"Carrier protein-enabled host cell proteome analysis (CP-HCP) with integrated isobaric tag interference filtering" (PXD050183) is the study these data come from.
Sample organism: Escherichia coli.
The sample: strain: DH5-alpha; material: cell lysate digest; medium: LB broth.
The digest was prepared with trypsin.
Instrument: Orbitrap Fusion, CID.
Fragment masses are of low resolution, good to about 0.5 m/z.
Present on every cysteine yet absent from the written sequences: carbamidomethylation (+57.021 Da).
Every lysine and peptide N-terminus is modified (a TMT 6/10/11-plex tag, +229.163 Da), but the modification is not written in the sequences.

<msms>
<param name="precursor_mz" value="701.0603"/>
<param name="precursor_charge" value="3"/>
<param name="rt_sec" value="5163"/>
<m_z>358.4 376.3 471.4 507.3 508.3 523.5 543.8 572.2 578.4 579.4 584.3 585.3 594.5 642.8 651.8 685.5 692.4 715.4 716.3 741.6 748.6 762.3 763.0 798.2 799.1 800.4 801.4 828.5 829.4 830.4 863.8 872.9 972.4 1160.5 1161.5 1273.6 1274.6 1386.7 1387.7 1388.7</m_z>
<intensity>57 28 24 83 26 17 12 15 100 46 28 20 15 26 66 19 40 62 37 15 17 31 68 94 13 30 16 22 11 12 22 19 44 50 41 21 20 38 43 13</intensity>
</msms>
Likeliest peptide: QLLTDNMDILHAMK, probability 99%
Calculated monoisotopic mass: 2100.1477 Da
Mass error: +5.4 ppm
Matched intensity: 76%
Bonds covered: 12 of 13
From protein: ATP-dependent zinc metalloprotease FtsH (ftsH, Q8X9L0)
Organism: Escherichia coli
Assignments: y1 376.3 | y2 507.3 | y3 578.4 | y4 715.4 | y5 828.5 | y8++ 594.5 | y9++ 651.8 | y13++ 872.9 | b3 584.3 | b4 685.5 | b5 800.4 | b7++ 523.5 | b8 1160.5 | b9 1273.6 | b10 1386.7 | b11++ 762.3 | b12++ 798.2 | b1 or y4++ 358.4 | b2 or y6++ 471.4 | y9-NH3++ or y9-H2O++ 642.8 | y2 iso1 508.3 | y3 iso1 579.4 | y4 iso1 716.3 | b5 iso1 801.4 | y5 iso1 829.4 | b8 iso1 1161.5 | b9 iso1 1274.6